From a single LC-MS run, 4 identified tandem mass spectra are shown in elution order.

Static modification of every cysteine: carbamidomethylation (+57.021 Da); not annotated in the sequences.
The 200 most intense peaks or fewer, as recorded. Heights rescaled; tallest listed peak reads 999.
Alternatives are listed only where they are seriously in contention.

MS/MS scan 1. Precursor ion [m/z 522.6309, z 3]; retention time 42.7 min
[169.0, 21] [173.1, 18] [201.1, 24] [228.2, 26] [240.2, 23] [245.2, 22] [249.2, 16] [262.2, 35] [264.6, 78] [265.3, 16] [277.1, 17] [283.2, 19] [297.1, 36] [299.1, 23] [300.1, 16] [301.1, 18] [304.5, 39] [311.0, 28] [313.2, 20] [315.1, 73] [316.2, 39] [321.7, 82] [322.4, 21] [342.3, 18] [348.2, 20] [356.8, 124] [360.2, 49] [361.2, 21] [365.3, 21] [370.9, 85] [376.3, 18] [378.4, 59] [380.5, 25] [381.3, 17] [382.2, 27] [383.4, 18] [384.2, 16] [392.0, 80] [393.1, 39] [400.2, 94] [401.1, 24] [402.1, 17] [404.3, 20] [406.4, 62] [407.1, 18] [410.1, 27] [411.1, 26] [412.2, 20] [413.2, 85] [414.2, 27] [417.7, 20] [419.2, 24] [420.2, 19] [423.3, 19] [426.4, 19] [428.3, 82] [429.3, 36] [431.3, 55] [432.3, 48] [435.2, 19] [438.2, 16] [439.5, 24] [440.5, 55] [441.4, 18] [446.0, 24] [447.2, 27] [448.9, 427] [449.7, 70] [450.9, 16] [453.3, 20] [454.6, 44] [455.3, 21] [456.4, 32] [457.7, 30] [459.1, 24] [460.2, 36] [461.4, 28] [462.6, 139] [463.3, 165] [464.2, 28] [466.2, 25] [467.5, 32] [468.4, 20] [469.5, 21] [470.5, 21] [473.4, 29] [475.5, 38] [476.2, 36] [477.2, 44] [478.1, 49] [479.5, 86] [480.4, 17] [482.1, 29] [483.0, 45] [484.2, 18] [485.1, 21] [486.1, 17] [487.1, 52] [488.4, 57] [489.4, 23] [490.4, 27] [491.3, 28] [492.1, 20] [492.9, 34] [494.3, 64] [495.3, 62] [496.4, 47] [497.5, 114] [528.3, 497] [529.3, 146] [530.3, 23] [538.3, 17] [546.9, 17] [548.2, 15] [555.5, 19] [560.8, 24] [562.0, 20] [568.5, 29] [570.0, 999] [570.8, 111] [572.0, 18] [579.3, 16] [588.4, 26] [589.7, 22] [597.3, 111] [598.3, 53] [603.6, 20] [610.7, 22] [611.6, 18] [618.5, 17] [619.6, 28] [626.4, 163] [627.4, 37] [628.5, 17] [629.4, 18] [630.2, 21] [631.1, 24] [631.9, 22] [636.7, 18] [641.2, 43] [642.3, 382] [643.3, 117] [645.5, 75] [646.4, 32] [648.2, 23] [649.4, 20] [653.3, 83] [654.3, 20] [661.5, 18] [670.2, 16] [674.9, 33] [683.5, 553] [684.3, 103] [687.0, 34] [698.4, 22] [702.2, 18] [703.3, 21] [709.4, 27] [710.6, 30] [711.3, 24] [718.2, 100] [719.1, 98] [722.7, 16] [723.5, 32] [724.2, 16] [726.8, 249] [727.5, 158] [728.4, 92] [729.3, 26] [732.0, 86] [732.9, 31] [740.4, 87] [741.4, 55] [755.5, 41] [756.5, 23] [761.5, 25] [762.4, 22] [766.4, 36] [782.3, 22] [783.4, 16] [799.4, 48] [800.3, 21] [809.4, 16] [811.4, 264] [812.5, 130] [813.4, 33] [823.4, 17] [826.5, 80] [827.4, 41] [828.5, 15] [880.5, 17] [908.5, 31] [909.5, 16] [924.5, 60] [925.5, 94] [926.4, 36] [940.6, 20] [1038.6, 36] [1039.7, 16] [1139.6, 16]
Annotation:
ion	m/z
y4	360.2
y5	431.3
y6	528.3
y7	642.3
y8	755.5
y9	826.5
y10	925.5
y14^2	726.8
b6	740.4
b6^2	370.9
b7	811.4
b8	924.5
y5-H2O	413.2
y7^2 or b5^2	321.7
y6 13C	529.3
y7 13C	643.3
y8 13C	756.5
b7 13C	812.5
y9 13C	827.4
y10 13C	926.4
What it could be:
#1 LYNHIVAINPAAAAK 0.99
Modifications: none | Mass error: -1.1 ppm | Explained intensity: 24% | Source protein: Polyadenylate-binding protein (TCDM_00069, V5DUJ1) | Position in protein: 496-510 | Organism: Trypanosoma cruzi

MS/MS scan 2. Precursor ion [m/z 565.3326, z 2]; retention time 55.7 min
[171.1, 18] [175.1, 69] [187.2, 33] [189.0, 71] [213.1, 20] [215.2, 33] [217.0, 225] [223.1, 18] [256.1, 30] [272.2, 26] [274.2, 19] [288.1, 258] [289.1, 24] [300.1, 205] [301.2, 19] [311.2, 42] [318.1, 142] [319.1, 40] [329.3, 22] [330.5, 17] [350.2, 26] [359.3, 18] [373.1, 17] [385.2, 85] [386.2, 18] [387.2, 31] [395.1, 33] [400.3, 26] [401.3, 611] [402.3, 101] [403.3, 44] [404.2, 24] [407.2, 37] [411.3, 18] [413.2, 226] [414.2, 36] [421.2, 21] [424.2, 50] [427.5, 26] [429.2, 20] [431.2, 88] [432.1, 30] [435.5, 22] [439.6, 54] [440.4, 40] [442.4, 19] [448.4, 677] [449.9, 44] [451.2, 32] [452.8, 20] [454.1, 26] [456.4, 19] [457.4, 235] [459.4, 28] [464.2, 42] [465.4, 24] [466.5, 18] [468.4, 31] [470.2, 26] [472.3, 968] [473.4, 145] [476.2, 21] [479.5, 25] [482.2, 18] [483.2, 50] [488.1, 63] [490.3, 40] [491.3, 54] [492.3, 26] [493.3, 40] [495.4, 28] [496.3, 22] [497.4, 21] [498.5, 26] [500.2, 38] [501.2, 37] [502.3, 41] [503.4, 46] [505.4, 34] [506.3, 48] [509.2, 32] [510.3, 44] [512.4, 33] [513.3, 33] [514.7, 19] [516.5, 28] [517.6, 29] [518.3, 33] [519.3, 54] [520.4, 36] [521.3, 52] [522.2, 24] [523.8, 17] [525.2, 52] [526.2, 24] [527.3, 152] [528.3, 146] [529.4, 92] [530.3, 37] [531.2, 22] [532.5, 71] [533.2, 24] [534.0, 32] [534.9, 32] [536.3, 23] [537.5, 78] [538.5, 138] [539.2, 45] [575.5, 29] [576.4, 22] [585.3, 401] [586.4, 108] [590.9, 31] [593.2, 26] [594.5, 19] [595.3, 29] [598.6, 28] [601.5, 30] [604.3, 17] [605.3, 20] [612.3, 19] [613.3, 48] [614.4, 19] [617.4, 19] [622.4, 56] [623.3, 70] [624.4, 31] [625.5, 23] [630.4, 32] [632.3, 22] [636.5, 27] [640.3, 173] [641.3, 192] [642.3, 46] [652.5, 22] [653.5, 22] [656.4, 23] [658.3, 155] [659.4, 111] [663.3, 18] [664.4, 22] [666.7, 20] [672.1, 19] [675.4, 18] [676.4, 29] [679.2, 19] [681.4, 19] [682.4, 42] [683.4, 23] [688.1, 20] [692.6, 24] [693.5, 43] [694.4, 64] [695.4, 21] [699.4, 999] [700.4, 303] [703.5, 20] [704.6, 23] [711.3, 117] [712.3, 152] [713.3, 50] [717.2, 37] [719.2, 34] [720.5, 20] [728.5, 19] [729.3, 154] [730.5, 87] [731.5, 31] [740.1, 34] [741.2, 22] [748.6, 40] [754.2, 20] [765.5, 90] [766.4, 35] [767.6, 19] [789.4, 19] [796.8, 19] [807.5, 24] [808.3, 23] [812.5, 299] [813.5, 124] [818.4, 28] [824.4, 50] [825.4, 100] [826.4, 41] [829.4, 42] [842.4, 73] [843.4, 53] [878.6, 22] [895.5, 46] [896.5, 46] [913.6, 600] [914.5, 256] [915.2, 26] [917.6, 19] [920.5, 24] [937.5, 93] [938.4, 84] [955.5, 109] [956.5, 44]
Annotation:
ion	m/z
y1	175.1
y2	288.1
y3	401.3
y4	472.3
y5	585.3
y6	699.4
y7	812.5
y8	913.6
y8^2	457.4
b2	217.0
b3	318.1
b4	431.2
b6	658.3
b7	729.3
b9	955.5
y8-H2O	895.5
y8-H2O^2	448.4
b3-H2O	300.1
b4-H2O	413.2
b5-H2O	527.3
b6-H2O	640.3
b6-NH3	641.3
b7-H2O	711.3
b7-NH3	712.3
b8-H2O	824.4
b8-NH3	825.4
b9-H2O	937.5
a2	189.0
y3 13C	402.3
b4-H2O 13C	414.2
b4 13C	432.1
y4 13C	473.4
y5 13C	586.4
b6-NH3 13C	642.3
y6 13C	700.4
b7-NH3 13C	713.3
b7 13C	730.5
y7 13C	813.5
b8-NH3 13C	826.4
y8 13C	914.5
b9 13C	956.5
What it could be:
#1 SETLNLALLR 0.99
Modifications: none | Mass error: +0.3 ppm | Explained intensity: 62% | Source protein: Uncharacterized protein (TCDM_05339, V5AZ24) | Position in protein: 19-28 | Organism: Trypanosoma cruzi

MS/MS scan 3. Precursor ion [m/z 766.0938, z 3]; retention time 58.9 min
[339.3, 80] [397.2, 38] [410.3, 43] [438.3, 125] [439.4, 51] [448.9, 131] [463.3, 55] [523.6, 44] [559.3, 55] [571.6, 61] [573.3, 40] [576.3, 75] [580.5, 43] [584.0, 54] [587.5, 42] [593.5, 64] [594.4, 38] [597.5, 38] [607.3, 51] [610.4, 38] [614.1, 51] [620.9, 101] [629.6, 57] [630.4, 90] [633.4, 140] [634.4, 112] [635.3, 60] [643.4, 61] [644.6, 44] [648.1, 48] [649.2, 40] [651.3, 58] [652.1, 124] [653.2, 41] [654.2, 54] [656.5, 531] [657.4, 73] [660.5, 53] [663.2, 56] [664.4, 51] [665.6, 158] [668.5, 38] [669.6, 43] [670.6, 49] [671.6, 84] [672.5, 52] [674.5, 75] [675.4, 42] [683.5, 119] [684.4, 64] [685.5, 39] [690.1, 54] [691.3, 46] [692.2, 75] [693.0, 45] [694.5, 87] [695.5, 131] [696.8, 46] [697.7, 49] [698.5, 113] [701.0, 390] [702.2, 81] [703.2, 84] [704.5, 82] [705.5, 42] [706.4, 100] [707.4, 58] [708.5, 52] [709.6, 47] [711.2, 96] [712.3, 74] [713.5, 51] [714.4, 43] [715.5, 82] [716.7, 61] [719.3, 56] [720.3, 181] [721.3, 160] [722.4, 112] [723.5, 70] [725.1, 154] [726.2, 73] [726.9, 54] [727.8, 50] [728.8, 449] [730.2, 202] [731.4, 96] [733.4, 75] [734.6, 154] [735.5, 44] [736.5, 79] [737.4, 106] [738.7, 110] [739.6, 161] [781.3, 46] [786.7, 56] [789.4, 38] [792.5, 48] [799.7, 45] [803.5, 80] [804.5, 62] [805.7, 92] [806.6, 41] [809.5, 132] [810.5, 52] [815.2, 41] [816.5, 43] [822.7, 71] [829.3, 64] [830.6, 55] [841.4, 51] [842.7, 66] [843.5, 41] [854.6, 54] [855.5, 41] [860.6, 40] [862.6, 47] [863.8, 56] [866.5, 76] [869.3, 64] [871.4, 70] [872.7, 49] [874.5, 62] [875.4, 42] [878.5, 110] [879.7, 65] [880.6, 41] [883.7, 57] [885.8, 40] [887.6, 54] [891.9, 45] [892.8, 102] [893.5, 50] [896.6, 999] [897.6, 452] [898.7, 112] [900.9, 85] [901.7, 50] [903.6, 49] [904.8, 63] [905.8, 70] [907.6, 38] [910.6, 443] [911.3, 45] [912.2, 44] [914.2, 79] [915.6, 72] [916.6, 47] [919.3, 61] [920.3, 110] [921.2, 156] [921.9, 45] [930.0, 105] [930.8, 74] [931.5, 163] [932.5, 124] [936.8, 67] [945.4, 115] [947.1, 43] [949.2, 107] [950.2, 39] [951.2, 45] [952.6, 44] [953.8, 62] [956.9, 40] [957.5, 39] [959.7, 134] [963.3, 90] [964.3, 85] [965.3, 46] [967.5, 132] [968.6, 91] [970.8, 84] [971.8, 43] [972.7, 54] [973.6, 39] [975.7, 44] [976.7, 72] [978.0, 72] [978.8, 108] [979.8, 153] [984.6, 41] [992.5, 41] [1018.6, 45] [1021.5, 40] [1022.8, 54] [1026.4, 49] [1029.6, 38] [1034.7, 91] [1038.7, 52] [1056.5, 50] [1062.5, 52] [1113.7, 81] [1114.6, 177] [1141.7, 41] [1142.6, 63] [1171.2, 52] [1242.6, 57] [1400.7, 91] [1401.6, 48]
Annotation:
ion	m/z
y6	698.5
y8	896.6
y8^2	448.9
y9	967.5
y10	1038.7
y13^2	683.5
y18^2	930.0
y19^2	979.8
b4	339.3
b5	438.3
b8	706.4
b9	803.5
b10	931.5
b14^2	665.6
b15	1400.7
b15^2	701.0
y8-H2O	878.5
b13-H2O^2	620.9
b14-H2O^2	656.5
b5 13C	439.4
b8 13C	707.4
y8-H2O 13C	879.7
y8 13C	897.6
b10 13C	932.5
y9 13C	968.6
b15 13C	1401.6
What it could be:
#1 GPAIVGPNPQPETAAPTPLTVLR 0.90
Modifications: none | Mass error: +0.4 ppm | Explained intensity: 27% | Source protein: Dipeptidyl-peptidase (TCDM_06384, V5BL63) | Position in protein: 534-556 | Organism: Trypanosoma cruzi

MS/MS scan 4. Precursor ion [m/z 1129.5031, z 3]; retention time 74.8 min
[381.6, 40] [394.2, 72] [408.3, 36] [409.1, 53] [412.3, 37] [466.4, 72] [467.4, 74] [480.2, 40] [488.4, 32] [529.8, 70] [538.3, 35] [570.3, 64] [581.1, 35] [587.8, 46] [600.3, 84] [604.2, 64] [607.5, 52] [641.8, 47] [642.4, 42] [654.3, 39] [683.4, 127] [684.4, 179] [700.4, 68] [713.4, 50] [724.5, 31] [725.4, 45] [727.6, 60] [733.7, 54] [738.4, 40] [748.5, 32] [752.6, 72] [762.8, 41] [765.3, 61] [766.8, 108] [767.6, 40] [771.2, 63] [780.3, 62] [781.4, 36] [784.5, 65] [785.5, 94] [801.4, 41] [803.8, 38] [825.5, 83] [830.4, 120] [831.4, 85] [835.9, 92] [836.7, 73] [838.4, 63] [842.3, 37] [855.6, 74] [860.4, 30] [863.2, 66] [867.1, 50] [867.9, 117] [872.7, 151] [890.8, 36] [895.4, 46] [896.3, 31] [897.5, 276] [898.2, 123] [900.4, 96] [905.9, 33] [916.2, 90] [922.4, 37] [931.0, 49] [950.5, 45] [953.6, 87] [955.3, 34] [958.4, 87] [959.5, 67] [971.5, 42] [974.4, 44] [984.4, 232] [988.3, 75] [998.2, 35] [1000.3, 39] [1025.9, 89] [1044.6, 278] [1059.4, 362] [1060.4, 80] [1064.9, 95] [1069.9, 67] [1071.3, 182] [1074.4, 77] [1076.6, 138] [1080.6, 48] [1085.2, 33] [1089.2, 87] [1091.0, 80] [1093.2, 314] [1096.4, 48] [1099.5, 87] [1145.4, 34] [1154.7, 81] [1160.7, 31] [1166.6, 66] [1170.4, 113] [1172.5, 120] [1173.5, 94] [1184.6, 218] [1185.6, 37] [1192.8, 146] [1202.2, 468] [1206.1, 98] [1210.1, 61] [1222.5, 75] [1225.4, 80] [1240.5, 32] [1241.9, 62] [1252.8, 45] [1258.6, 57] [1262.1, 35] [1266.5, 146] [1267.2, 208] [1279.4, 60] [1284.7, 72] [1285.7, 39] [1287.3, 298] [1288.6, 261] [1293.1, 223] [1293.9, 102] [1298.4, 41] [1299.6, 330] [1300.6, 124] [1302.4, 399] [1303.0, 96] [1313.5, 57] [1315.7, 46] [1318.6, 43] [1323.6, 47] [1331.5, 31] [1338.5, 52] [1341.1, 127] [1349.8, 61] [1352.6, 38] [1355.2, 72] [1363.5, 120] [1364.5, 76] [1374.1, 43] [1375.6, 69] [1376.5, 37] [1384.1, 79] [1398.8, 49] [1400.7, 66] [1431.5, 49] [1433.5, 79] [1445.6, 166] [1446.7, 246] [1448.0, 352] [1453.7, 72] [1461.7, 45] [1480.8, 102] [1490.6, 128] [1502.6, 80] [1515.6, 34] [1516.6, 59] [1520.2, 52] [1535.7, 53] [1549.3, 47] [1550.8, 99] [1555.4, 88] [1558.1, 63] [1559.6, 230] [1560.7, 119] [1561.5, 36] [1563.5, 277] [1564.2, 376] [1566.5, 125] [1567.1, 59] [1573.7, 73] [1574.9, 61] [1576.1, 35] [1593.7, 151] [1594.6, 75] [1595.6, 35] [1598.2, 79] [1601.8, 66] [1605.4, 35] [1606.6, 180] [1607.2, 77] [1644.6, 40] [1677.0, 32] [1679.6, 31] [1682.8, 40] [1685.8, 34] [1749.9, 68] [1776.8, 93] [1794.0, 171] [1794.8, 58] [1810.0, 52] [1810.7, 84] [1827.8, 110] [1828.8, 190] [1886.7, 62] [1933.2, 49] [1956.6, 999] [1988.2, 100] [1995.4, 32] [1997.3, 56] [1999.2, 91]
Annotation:
ion	m/z
y3	409.1
y6	683.4
y7	830.4
y8	958.4
y9	1059.4
y10	1172.5
y13	1502.6
y14	1559.6
y16^2	897.5
y18^2	1044.6
y21^2	1202.2
y22^2	1266.5
y23^2	1302.4
y27^2	1515.6
y28^2	1566.5
b8	784.5
b10	984.4
b12	1184.6
b13	1299.6
b14	1446.7
b15	1593.7
b17	1827.8
b30^2	1606.6
y19-H2O^2	1093.2
y23-H2O^2	1293.1
b7-NH3	654.3
b9-NH3	838.4
b23-H2O^2	1206.1
y8 13C	959.5
y9 13C	1060.4
y10 13C	1173.5
b12 13C	1185.6
b13 13C	1300.6
y14 13C	1560.7
b15 13C	1594.6
What it could be:
#1 AAITADQIAEEADFFSFGTNDLTQM[Oxidation]GCGFSR 0.99
Modifications: oxidation on M25 | Mass error: +0.2 ppm | Explained intensity: 31%

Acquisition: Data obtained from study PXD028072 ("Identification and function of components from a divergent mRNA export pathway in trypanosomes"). Species: Trypanosoma cruzi Dm28c. Conditions of this sample: strain: Dm28c; treatment: pull-down bait TcSub2. The digesting enzyme was trypsin. Mass spectrometer used: LTQ Orbitrap XL ETD. Low-resolution MS/MS; allow 0.5 m/z on fragment masses.